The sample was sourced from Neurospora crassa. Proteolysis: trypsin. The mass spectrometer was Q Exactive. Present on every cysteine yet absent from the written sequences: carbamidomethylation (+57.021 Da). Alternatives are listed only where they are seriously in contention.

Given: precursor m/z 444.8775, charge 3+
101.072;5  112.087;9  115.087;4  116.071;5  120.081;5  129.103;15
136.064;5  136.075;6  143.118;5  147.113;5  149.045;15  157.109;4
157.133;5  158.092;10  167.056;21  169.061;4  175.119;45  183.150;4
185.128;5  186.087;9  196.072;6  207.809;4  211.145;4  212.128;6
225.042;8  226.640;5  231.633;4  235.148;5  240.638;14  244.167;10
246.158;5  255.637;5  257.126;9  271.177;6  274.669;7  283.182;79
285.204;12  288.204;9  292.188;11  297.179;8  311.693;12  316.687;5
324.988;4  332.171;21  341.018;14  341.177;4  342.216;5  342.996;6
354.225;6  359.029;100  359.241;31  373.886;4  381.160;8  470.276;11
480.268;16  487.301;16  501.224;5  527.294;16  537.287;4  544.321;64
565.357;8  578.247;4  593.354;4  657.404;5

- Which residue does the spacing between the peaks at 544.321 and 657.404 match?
  With a residue mass of 113.084, leucine or isoleucine (L/I) matches the gap of 113.083.

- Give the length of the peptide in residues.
  It contains 11 residues.

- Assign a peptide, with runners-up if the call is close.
    RKS(ph)S(ph)GLGQALR, 99%

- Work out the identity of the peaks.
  [(101.07, "imm. Q"), (112.09, "imm. R-NH3"), (157.11, "y1-H2O"), (158.09, "y1-NH3"), (175.12, "y1"), (257.13, "int GQA"), (271.18, "y2-NH3"), (285.20, "b2"), (288.20, "y2"), (342.22, "y3-NH3"), (354.23, "b3-H3PO4"), (359.24, "y3"), (470.28, "y4-NH3"), (487.30, "y4"), (527.29, "y5-NH3"), (544.32, "y5"), (578.25, "b5-H3PO4"), (657.40, "y6")]

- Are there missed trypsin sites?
  Total missed: 2 (after R1 and K2).

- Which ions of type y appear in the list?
  y1, y2, y3, y4, y5 and y6.